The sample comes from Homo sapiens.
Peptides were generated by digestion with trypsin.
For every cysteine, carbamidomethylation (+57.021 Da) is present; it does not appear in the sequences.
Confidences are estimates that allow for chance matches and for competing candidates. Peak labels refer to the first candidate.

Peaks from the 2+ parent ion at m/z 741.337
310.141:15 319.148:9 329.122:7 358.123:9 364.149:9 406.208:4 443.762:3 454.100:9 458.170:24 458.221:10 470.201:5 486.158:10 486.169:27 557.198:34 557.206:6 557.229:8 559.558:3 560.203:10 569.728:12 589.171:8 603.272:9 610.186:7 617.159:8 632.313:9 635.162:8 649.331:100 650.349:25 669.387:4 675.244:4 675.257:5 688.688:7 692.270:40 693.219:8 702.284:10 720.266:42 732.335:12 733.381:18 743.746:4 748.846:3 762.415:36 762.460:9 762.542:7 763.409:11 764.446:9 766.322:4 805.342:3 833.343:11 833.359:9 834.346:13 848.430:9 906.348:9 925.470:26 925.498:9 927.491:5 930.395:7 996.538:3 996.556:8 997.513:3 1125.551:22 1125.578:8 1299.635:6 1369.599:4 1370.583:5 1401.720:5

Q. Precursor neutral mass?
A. From (m/z − 1.00728) × 2 we get 1480.659 Da.

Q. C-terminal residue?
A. R, that is, arginine.

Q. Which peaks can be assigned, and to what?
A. 649.331 is y5; 762.415 is y6; 925.470 is y7; 1125.551 is y9; 486.169 is b3; 557.198 is b4; 720.266 is b5; 833.343 is b6; 930.395 is b7; 406.208 is y3-17; 632.313 is y5-17; 329.122 is a2; 458.170 is a3; 692.270 is a5; 732.335 is prec-18^2; 364.149 is internal-EAY

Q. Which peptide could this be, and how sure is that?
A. LY(+79.97)EAYLPETFR
Reliability: very high, 99%
Lower-ranked matches: none close

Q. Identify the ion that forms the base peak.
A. The peak at m/z 649.331 is assigned to y5, which represents the last 5 residues (PETFR), charge 1+.

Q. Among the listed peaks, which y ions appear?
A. y5, y6, y7 and y9.

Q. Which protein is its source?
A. Stromal membrane-associated protein 2 (SMAP2, Q8WU79), residues 92 to 102.

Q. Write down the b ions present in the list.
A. b3, b4, b5, b6 and b7.